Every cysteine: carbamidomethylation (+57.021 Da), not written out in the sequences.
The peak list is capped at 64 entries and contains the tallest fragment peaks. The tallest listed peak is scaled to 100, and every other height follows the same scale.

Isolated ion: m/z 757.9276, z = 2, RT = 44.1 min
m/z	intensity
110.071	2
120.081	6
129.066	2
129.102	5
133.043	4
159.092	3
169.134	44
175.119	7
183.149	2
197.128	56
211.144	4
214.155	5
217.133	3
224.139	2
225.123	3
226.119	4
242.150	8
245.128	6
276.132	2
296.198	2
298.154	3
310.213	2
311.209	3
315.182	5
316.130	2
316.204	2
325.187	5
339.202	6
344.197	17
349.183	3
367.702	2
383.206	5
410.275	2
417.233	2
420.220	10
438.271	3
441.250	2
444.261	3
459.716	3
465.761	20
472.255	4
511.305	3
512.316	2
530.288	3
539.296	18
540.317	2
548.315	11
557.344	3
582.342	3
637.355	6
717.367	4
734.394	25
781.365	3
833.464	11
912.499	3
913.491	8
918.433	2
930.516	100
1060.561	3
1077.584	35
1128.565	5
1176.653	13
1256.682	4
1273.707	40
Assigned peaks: y1 +R 175.119 | y3 +SS 349.183 | y4 +A 420.220 | y5 +K 548.315 | y6 +W 734.394 | y7 +V 833.464 | y7^2 417.233 | y8 +P 930.516 | y8^2 465.761 | y9 +F 1077.584 | y9^2 539.296 | y10 +V 1176.653 | y11 +P 1273.707 | y11^2 637.355 | b2 +GA 129.066 | b3 +L 242.150 | b4 +P 339.202 | b5 +V 438.271 | y6-NH3 717.367 | y8-H2O 912.499 | y8-NH3 913.491 | y9-NH3 1060.561 | y9-H2O^2 530.288 | y11-NH3 1256.682 | b3-H2O 224.139 | a3 214.155 | a4 311.209 | a5 410.275 | int(PV-CO) 169.134 | int(LP-CO) 183.149 | int(PV) 197.128 | int(LP) 211.144 | int(FP-CO) 217.133 | int(FP) 245.128 | int(LPV) 310.213 | int(WK) 315.182 | int(PVF) 344.197 | int(PVW) 383.206 | int(PVFP) 441.250 | int(PVWK) 511.305 | int(PVFPV) 540.317 | int(PVWKA) 582.342 | immonium F 120.081 | immonium W 159.092
Best hit: GALPVFPVWKASSR
Certainty: high, 99%
Molecular formula: C72H111N19O17 | Mass error: +0.1 ppm | Share of listed intensity explained: 90% | Observed mass: 1513.841 Da | Order taken from the database: G1-A2

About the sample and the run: Conditions of this sample: run type: standard. Precursor fragmentation: HCD. Material: synthetic peptides.